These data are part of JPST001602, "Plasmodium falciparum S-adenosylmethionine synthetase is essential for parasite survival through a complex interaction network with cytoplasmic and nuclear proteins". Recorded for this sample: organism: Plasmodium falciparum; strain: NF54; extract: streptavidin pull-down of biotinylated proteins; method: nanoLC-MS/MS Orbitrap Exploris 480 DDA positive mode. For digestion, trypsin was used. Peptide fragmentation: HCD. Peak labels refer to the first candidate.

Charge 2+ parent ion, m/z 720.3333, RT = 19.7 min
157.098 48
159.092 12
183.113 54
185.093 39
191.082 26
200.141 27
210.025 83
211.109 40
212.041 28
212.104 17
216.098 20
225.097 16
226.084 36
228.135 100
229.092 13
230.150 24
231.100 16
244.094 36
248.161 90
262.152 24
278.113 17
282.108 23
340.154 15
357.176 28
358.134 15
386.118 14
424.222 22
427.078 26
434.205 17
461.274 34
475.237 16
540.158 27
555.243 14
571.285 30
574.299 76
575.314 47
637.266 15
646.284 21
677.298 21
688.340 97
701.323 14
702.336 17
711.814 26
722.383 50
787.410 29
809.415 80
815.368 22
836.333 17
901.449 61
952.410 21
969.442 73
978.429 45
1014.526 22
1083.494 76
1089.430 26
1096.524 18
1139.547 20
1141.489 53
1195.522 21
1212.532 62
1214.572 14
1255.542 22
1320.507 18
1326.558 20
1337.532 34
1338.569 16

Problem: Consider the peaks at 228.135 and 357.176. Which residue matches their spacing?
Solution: Taking the difference yields 129.041, in agreement with glutamate (E), residue mass 129.043.

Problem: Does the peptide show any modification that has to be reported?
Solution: Yes. Reportable: carbamidomethylation on C5.

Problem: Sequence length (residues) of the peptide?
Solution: 12 residues in total.

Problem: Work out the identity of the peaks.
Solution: {"200.141": "a2+", "211.109": "b2-NH3+", "228.135": "b2+", "230.150": "y2-H2O+", "248.161": "y2+", "340.154": "b3-NH3+", "357.176": "b3+", "358.134": "int. NEN", "461.274": "y4+", "575.314": "y5+", "711.814": "prec-NH3++", "722.383": "y6+", "809.415": "y7+", "952.410": "y8-NH3+", "969.442": "y8+", "1083.494": "y9+", "1195.522": "y10-NH3+", "1212.532": "y10+", "1326.558": "y11+"}

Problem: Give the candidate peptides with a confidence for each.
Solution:
- LNENC(+57.02)SFNNVTK, probability 99%
Probably mixed in: SPNYYNNYNYK/2 at m/z 720.32, with b2+ 185.093, y3+ 424.222, y5+ 701.323, y6+ 815.368, y7+ 978.429, y8+ 1141.489, y9+ 1255.542